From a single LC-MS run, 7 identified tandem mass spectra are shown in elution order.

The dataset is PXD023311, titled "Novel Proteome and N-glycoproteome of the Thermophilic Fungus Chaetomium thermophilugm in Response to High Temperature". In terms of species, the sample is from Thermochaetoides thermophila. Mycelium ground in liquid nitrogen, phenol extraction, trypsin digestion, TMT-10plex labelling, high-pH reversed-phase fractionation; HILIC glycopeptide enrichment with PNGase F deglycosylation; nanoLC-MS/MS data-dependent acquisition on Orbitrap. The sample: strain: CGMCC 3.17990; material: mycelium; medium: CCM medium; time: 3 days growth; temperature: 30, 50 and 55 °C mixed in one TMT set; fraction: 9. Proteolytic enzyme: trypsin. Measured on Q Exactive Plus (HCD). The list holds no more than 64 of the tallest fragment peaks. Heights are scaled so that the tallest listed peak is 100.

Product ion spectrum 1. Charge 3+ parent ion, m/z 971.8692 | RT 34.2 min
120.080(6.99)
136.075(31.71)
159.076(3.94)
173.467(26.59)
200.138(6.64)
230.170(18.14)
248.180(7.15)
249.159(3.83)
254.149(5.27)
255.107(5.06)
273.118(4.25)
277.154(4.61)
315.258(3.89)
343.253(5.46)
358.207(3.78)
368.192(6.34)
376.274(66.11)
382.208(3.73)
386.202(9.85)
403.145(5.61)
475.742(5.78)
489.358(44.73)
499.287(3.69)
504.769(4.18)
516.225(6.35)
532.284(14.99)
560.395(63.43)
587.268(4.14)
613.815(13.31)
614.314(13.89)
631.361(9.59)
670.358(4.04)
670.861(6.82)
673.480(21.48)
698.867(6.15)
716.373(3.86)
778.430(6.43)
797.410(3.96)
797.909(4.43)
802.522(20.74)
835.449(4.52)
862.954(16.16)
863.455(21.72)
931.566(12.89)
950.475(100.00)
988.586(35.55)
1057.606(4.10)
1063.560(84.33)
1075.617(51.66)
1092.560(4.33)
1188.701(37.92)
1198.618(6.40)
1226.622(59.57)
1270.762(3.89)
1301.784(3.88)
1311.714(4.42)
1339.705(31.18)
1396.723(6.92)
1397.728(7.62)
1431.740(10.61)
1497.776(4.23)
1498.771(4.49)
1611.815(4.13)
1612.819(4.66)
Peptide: [TMT6plex]-IGSGSFGDIYLGTNIISGEEIAIK[TMT6plex] with an M+1 precursor - 0.99
Calculated mass: 2911.5948 Da; From protein: non-specific serine/threonine protein kinase (CTHT_0007940, G0RZX2); Stretches of unproven order: G2-S5
Explained peaks:
m/z 120.080: imm(F)
m/z 136.075: imm(Y)
m/z 159.076: internal GT
m/z 230.170: tag ion
m/z 249.159: internal IY-CO
m/z 255.107: internal GTN-H2O
m/z 273.118: internal GTN
m/z 277.154: internal IY
m/z 315.258: a1
m/z 343.253: b1
m/z 376.274: y1
m/z 386.202: internal LGTN
m/z 403.145: internal SGEE
m/z 489.358: y2
m/z 560.395: y3
m/z 631.361: b5
m/z 673.480: y4
m/z 778.430: b6
m/z 802.522: y5
m/z 835.449: b7
m/z 931.566: y6
m/z 950.475: b8
m/z 988.586: y7
m/z 1057.606: y8-H2O
m/z 1063.560: b9
m/z 1075.617: y8
m/z 1188.701: y9
m/z 1226.622: b10
m/z 1301.784: y10
m/z 1311.714: a11
m/z 1339.705: b11
m/z 1396.723: b12
m/z 1397.728: b12 13C
m/z 1497.776: b13
m/z 1498.771: b13 13C
m/z 1611.815: b14
m/z 1612.819: b14 13C

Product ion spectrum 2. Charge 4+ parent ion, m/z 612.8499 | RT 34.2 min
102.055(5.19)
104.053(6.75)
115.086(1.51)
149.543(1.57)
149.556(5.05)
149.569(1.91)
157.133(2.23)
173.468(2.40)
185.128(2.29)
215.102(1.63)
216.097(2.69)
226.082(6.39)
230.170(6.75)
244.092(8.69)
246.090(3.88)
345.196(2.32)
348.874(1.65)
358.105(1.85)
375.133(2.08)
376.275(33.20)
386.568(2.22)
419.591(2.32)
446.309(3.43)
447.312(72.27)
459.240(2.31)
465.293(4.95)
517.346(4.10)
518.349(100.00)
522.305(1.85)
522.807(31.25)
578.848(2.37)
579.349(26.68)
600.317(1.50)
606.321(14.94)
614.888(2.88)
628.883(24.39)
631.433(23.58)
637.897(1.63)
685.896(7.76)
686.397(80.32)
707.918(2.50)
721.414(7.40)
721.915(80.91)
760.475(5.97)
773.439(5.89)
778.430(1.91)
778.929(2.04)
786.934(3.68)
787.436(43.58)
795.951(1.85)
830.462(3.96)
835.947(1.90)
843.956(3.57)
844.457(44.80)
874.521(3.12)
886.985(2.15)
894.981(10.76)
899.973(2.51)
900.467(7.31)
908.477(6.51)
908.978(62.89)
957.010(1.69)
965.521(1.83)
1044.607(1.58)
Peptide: [TMT6plex]-DNLK[TMT6plex]DLVDAMNELAAK[TMT6plex] with an M+1 precursor - 0.99
Calculated mass: 2446.3710 Da; From protein: FAD-dependent oxidoreductase 2 FAD-binding domain-containing protein (CTHT_0020680, G0S3E1); Stretches of unproven order: L3-K4
Explained peaks:
m/z 102.055: imm(E)
m/z 104.053: imm(M)
m/z 157.133: internal LA-CO
m/z 185.128: internal LA
m/z 215.102: internal VD
m/z 216.097: internal NE-CO
m/z 226.082: internal NE-H2O
m/z 230.170: tag ion
m/z 244.092: internal NE
m/z 246.090: internal MN
m/z 345.196: b1
m/z 375.133: internal MNE
m/z 376.275: y1
m/z 447.312: y2
m/z 459.240: b2
m/z 465.293: b4 2+
m/z 518.349: y3
m/z 522.807: b5 2+
m/z 579.349: b6 2+
m/z 628.883: b7 2+
m/z 631.433: y4
m/z 686.397: b8 2+
m/z 721.915: b9 2+
m/z 760.475: y5
m/z 778.430: b10-H2O 2+
m/z 778.929: b10-NH3 2+
m/z 787.436: b10 2+
m/z 835.947: b11-NH3 2+
m/z 844.457: b11 2+
m/z 874.521: y6
m/z 899.973: b12-H2O 2+
m/z 900.467: b12-NH3 2+
m/z 908.978: b12 2+
m/z 957.010: b13-NH3 2+
m/z 965.521: b13 2+
m/z 1044.607: b5

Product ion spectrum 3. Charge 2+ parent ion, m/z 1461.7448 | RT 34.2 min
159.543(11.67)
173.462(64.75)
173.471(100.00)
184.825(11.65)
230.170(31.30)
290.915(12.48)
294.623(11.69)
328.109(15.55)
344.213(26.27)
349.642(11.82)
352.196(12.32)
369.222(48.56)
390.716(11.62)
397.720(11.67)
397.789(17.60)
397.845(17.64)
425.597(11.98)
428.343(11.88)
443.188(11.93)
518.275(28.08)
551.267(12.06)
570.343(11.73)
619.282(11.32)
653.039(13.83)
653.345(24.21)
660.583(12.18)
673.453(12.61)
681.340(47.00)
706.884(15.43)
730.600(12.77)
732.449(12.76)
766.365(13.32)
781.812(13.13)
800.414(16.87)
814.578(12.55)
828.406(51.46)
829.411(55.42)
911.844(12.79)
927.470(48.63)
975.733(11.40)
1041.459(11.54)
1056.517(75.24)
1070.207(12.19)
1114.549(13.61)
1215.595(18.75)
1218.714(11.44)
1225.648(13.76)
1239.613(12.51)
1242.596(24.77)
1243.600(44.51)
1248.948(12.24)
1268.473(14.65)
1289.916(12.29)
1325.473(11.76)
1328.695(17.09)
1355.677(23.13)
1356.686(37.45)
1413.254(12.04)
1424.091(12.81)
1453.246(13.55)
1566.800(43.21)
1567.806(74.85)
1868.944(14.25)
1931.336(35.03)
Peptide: [TMT6plex]-NSSYFVEWIPNNVQTALC[Carbamidomethyl]SIPPR with an M+1 precursor - 0.90
Calculated mass: 2920.4745 Da; From protein: Tubulin beta chain (CTHT_0041050, G0SA54); Stretches of unproven order: P10-I20, P21-R23
Explained peaks:
m/z 230.170: tag ion
m/z 344.213: b1
m/z 352.196: y3-NH3
m/z 369.222: y3
m/z 518.275: b3
m/z 653.345: a4
m/z 681.340: b4
m/z 800.414: a5
m/z 828.406: b5
m/z 829.411: b5 13C
m/z 927.470: b6
m/z 1056.517: b7
m/z 1242.596: b8
m/z 1243.600: b8 13C
m/z 1355.677: b9
m/z 1356.686: b9 13C

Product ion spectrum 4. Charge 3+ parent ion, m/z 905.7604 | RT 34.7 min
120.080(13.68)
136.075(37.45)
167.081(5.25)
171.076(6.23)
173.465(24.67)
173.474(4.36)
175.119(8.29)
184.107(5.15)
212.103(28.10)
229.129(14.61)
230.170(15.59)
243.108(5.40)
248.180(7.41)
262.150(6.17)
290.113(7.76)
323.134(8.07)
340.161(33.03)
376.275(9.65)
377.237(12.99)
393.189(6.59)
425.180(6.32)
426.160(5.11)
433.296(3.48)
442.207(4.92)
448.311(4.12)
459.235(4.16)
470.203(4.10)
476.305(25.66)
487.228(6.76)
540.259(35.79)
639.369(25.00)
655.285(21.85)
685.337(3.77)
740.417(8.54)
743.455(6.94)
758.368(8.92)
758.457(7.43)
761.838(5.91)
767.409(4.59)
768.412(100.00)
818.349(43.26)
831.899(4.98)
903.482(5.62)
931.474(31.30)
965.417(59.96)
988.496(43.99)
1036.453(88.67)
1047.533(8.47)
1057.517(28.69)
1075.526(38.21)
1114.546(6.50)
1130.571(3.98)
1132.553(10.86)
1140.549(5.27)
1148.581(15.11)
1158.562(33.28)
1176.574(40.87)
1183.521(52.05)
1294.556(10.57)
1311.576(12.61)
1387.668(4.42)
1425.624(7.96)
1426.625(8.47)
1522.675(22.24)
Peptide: [TMT6plex]-FVYEYGSTP[Oxidation]NQFAFYDFMSR with an M+1 precursor - 0.90
Calculated mass: 2713.2362 Da; From protein: NAD-specific glutamate dehydrogenase (CTHT_0027020, G0S6V6); Stretches of unproven order: none
Explained peaks:
m/z 120.080: imm(F)
m/z 136.075: imm(Y)
m/z 175.119: y1
m/z 230.170: tag ion
m/z 243.108: internal NQ
m/z 262.150: y2
m/z 377.237: b1
m/z 393.189: y3
m/z 448.311: a2
m/z 476.305: b2
m/z 540.259: y4
m/z 639.369: b3
m/z 655.285: y5
m/z 740.417: a4
m/z 768.412: b4
m/z 818.349: y6
m/z 903.482: a5
m/z 931.474: b5
m/z 965.417: y7
m/z 988.496: b6
m/z 1036.453: y8
m/z 1047.533: a7
m/z 1057.517: b7-H2O
m/z 1075.526: b7
m/z 1148.581: a8
m/z 1158.562: b8-H2O
m/z 1176.574: b8
m/z 1183.521: y9
m/z 1294.556: y10-NH3
m/z 1311.576: y10
m/z 1425.624: y11
m/z 1426.625: y11 13C

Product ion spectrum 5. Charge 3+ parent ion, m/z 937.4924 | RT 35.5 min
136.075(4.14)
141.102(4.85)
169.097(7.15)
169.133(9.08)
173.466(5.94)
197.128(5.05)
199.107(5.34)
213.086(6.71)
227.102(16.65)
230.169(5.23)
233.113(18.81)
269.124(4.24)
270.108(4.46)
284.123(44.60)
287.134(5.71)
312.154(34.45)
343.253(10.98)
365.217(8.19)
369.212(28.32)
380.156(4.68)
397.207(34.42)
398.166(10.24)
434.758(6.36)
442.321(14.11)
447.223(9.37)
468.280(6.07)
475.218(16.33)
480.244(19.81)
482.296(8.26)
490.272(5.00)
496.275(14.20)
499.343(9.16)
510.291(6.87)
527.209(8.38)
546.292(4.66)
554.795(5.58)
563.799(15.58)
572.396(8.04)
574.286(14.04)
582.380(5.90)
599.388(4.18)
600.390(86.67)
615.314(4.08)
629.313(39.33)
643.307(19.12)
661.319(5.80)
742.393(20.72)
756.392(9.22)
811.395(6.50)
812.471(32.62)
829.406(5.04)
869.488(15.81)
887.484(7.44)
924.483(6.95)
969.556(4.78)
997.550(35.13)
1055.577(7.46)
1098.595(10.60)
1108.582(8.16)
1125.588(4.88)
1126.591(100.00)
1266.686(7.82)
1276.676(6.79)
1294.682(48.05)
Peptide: [TMT6plex]-IVGTPDGQEPAPVDYVSILPEGIVD with an M+1 precursor - 0.99
Calculated mass: 2808.4636 Da; From protein: Alpha-glucuronidase (aguA, G0S1X2); Stretches of unproven order: P5-D6, P10-A11, P12-I18, P20-I23, V24-D25
Explained peaks:
m/z 136.075: imm(Y)
m/z 141.102: internal PA-CO
m/z 169.097: internal PA
m/z 169.133: internal PV-CO
m/z 197.128: internal PV
m/z 199.107: internal TP
m/z 213.086: internal PD
m/z 227.102: internal EP
m/z 230.169: tag ion
m/z 233.113: y2
m/z 270.108: internal PDG
m/z 284.123: internal PEG
m/z 312.154: internal PVD
m/z 343.253: b1
m/z 365.217: internal PAPV
m/z 397.207: internal LPEG
m/z 398.166: internal PDGQ
m/z 442.321: b2
m/z 475.218: internal PVDY
m/z 480.244: internal PAPVD
m/z 496.275: internal PEGIV
m/z 499.343: b3
m/z 527.209: internal PDGQE
m/z 572.396: a4
m/z 574.286: internal PVDYV
m/z 582.380: b4-H2O
m/z 600.390: b4
m/z 629.313: y6
m/z 643.307: internal PAPVDY
m/z 661.319: internal PVDYVS
m/z 742.393: y7
m/z 812.471: b6
m/z 869.488: b7
m/z 969.556: a8
m/z 997.550: b8
m/z 1098.595: a9
m/z 1108.582: b9-H2O
m/z 1126.591: b9
m/z 1266.686: a11
m/z 1276.676: b11-H2O
m/z 1294.682: b11

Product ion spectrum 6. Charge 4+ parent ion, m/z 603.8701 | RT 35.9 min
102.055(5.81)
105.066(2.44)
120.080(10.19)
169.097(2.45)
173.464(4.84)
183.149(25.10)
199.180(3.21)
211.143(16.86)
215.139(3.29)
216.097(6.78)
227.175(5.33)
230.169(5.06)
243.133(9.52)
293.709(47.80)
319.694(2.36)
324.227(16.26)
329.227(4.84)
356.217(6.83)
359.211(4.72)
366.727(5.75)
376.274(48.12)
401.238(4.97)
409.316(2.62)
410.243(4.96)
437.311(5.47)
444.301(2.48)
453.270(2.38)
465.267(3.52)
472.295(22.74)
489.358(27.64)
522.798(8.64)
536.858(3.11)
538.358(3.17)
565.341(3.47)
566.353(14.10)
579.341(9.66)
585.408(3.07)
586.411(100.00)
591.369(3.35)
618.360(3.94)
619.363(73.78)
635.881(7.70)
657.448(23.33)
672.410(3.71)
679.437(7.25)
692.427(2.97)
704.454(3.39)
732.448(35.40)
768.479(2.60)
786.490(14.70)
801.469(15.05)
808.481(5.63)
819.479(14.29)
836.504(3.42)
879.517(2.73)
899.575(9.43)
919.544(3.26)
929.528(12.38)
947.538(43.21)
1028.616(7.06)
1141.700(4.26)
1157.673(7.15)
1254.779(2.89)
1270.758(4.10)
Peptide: [TMT6plex]-EIFISQPILLELEAPIK[TMT6plex] with an M+1 precursor - 0.99
Calculated mass: 2410.4493 Da; From protein: Serine/threonine-protein phosphatase (CTHT_0069360, G0SHA9); Stretches of unproven order: P7-I8
Explained peaks:
m/z 102.055: imm(E)
m/z 120.080: imm(F)
m/z 169.097: internal AP
m/z 183.149: internal PI-CO
m/z 199.180: internal IL-CO
m/z 211.143: internal PI
m/z 215.139: internal LE-CO
m/z 216.097: internal SQ
m/z 227.175: internal IL
m/z 230.169: tag ion
m/z 243.133: internal LE
m/z 293.709: y3 2+
m/z 324.227: internal PIL
m/z 329.227: y4 2+
m/z 356.217: internal LLE
m/z 359.211: b1
m/z 376.274: y1
m/z 437.311: internal PILL
m/z 444.301: a2
m/z 472.295: b2
m/z 489.358: y2
m/z 566.353: internal PILLE
m/z 586.411: y3
m/z 591.369: a3
m/z 619.363: b3
m/z 657.448: y4
m/z 679.437: internal PILLEL
m/z 704.454: a4
m/z 732.448: b4
m/z 768.479: y5-H2O
m/z 786.490: y5
m/z 801.469: b5-H2O
m/z 819.479: b5
m/z 899.575: y6
m/z 919.544: a6
m/z 929.528: b6-H2O
m/z 947.538: b6
m/z 1028.616: y7
m/z 1141.700: y8
m/z 1157.673: b8
m/z 1254.779: y9
m/z 1270.758: b9

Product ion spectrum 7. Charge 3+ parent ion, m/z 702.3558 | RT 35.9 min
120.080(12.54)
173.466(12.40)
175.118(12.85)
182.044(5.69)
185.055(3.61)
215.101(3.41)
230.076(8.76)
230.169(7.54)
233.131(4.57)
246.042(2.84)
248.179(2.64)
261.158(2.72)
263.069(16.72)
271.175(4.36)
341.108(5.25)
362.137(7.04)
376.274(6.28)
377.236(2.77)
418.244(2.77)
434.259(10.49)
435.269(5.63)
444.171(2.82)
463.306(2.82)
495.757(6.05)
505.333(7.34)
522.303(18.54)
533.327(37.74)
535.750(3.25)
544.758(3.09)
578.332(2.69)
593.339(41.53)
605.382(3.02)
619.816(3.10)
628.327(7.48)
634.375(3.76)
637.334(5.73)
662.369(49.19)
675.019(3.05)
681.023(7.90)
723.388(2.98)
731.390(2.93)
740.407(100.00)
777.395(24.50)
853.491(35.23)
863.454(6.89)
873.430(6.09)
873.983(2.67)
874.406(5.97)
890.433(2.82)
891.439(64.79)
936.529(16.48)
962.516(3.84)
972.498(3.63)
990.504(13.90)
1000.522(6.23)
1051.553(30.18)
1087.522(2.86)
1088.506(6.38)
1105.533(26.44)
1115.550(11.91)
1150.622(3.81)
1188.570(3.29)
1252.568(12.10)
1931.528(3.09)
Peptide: [TMT6plex]-FGVEN[Deamidated]NVDM[Oxidation]IFASFIR - 0.98
Calculated mass: 2104.0502 Da; From protein: Pyruvate kinase (CTHT_0017880, G0S2N6); Stretches of unproven order: F14-I15
Explained peaks:
m/z 120.080: imm(F)
m/z 175.118: y1
m/z 215.101: internal VD
m/z 230.076: internal N[Deamidated]N
m/z 230.169: tag ion
m/z 261.158: internal IF
m/z 263.069: internal DM[Oxidation]
m/z 271.175: y2-NH3
m/z 362.137: internal VDM[Oxidation]
m/z 377.236: b1
m/z 418.244: y3-NH3
m/z 434.259: b2
m/z 435.269: y3
m/z 444.171: internal N[Deamidated]NVD
m/z 505.333: a3
m/z 522.303: y4
m/z 533.327: b3
m/z 593.339: y5
m/z 634.375: a4
m/z 662.369: b4
m/z 681.023: prec-CH4SO 3+
m/z 740.407: y6
m/z 777.395: b5
m/z 853.491: y7
m/z 873.430: b6-H2O
m/z 874.406: b6-NH3
m/z 891.439: b6
m/z 936.529: y8-CH4SO
m/z 962.516: a7
m/z 972.498: b7-H2O
m/z 990.504: b7
m/z 1000.522: y8
m/z 1051.553: y9-CH4SO
m/z 1087.522: b8-H2O
m/z 1088.506: b8-NH3
m/z 1105.533: b8
m/z 1115.550: y9
m/z 1150.622: y10-CH4SO
m/z 1188.570: b9-CH4SO
m/z 1252.568: b9